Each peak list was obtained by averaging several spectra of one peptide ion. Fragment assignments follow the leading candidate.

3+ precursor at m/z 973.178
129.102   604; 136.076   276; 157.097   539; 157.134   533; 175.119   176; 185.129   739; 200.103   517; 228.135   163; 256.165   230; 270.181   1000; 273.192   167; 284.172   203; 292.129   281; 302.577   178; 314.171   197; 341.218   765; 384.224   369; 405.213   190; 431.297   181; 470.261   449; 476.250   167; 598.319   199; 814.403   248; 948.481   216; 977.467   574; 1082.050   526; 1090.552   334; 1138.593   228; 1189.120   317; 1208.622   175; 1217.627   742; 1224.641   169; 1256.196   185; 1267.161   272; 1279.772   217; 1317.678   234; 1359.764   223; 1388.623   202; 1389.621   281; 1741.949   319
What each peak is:
431.297: y4
948.481: y9
1359.764: y13
1082.050: y21(2+)
1138.593: y22(2+) +I
1189.120: y23(2+) +T
1217.627: y24(2+) +G
1267.161: y25(2+) +V
185.129: b2 +AI
256.165: b3 +A
129.102: y1-18
1208.622: y24-18(2+)
157.134: a2
314.171: internal-IAQ[Deamidated]
Putative peptide: AIAQ[Deamidated]VGTISANSDETVGKLIAEAMDKVGK [65%]; AIAQVGTISAN[Deamidated]SDETVGKLIAEAMDKVGK [25%]
Organism: Escherichia coli

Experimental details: Taxon: Escherichia coli. The fragmentation method was HCD.